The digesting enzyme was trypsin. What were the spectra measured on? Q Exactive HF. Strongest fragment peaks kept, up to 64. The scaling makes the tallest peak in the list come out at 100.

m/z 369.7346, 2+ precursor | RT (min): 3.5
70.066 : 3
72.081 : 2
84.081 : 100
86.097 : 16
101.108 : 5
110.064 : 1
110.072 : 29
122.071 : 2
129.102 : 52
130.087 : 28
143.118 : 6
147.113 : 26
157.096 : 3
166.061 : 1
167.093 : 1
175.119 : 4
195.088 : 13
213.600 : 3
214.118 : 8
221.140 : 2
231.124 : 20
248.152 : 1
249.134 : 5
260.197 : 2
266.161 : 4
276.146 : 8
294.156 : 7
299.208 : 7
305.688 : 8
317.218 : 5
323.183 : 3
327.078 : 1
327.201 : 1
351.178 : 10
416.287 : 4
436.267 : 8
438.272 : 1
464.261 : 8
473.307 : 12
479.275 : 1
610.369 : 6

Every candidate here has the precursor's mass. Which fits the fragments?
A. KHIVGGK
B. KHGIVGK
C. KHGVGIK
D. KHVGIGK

Choose C, KHGVGIK.

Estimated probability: 99%
Peak identities: 72.08: imm V | 84.08: imm K-NH3 | 86.10: imm L/I | 101.11: a1 | 110.07: imm H | 129.10: y1-H2O | 130.09: y1-NH3 | 147.11: y1 | 214.12: GVG internal | 248.15: b2-H2O | 249.13: b2-NH3 | 260.20: y2 | 266.16: b2 | 294.16: HGV internal | 299.21: y3-H2O | 305.69: y6²⁺ | 317.22: y3 | 323.18: b3 | 327.20: GVGI internal | 351.18: HGVG internal | 416.29: y4 | 473.31: y5 | 479.28: b5 | 610.37: y6